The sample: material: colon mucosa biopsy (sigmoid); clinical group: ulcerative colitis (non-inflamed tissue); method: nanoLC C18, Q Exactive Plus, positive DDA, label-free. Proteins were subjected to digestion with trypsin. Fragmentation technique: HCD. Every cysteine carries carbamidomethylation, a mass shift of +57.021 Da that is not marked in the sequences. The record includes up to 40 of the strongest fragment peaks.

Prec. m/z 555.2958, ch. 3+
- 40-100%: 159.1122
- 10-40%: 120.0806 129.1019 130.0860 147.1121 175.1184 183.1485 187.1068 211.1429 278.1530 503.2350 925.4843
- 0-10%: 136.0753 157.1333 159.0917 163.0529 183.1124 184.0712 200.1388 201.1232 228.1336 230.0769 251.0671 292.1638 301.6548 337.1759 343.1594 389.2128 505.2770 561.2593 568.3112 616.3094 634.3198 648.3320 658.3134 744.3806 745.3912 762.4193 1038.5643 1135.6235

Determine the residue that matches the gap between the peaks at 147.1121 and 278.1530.
Peak-to-peak difference 131.0409; matches methionine (M), residue mass 131.0405.

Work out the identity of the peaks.
147.1121 y1; 278.1530 y2; 505.2770 y4; 634.3198 y5; 762.4193 y6; 925.4843 y7; 1038.5643 y8; 1135.6235 y9; 568.3112 y9++; 187.1068 b2; 129.1019 y1-H2O; 130.0860 y1-NH3; 616.3094 y5-H2O; 745.3912 y6-NH3; 159.1122 a2; 183.1485 internal PI-CO; 200.1388 internal IN-CO; 211.1429 internal PI; 228.1336 internal IN; 230.0769 internal ND; 292.1638 internal YK; 343.1594 internal IND; 136.0753 immonium Y

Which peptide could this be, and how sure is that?
SVINDPIYKENIMK
Conf.: 0.99

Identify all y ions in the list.
y1, y2, y4, y5, y6, y7, y8 and y9.

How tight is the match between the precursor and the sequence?
From the calculated m/z, 555.2956, an error of +0.3 ppm follows.

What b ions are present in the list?
b2.